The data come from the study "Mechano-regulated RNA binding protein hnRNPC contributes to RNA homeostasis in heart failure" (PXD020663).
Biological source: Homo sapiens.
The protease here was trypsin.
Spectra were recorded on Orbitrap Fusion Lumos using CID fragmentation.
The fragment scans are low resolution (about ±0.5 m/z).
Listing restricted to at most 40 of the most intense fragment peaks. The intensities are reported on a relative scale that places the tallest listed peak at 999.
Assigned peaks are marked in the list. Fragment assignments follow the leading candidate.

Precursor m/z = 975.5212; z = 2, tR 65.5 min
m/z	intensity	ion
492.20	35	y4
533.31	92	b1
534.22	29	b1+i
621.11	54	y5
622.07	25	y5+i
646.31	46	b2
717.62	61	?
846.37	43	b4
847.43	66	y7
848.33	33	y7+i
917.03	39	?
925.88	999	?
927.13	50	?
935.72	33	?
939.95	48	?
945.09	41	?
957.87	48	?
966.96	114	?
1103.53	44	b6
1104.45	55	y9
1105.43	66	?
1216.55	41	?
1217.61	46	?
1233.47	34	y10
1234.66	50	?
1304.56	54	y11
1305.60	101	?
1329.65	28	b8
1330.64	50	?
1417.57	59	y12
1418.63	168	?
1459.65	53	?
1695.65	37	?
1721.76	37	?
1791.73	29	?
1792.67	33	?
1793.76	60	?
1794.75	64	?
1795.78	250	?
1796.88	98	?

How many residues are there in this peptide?
It has 13 residues.

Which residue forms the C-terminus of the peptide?
Arginine [R].

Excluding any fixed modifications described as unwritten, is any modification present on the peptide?
Yes, the peptide bears a TMTpro tag on the N-terminus and succinylation on K1.

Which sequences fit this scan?
[TMTpro]-K[Succinyl]LAEQELIETSER (strong, 90%)

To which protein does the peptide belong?
Myosin-6 (MYH6, P13533), residues 1702 to 1714 (other genes whose proteins hold it: 1).

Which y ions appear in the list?
y4, y5, y7, y9, y10, y11 and y12.

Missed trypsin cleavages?
No.

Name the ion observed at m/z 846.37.
At m/z 846.37: b4, corresponding to the first 4 residues (KLAE), charge 1+.